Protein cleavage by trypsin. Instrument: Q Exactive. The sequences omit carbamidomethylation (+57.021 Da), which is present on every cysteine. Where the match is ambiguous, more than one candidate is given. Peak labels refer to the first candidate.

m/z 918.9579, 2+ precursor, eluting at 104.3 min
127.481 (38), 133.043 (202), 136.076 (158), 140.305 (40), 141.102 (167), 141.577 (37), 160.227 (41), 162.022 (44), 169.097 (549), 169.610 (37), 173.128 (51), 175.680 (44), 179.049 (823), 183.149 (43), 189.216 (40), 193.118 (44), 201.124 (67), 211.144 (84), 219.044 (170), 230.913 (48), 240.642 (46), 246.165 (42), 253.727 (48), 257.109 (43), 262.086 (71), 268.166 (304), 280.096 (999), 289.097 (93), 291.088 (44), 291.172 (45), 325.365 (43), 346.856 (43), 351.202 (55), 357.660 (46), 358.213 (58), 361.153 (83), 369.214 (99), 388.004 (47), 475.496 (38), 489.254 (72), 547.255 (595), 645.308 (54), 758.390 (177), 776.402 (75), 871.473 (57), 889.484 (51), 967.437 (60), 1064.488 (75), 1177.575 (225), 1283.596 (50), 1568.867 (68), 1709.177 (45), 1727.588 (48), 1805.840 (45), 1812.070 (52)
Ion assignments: 133.043 (immonium C(cam)) | 141.102 (internal-PA-CO) | 169.097 (internal-PA) | 173.128 (internal-SL-CO) | 179.049 (y1) | 183.149 (a2) | 201.124 (internal-SL) | 211.144 (b2) | 262.086 (y2-H2O) | 268.166 (internal-PAV) | 280.096 (y2) | 289.097 (internal-CQ) | 358.213 (internal-PIF) | 361.153 (y3-H2O) | 369.214 (internal-PAVT) | 489.254 (internal-PIFM) | 547.255 (y5) | 758.390 (b7-H2O) | 776.402 (b7) | 871.473 (b8-H2O) | 889.484 (b8) | 1177.575 (b10)
Potential peptides:
1) IPIFMSSLCQLPAVTC	fairly high
Mods: only the fixed ones | Molecular formula: C81H133N19O23S3 | Calculated monoisotopic mass: 1835.8984 Da | Precursor error: +1.6 ppm | Matched intensity: 74% | Bonds covered: 7 of 15 | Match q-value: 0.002 | Specificity: one end was not made by the enzyme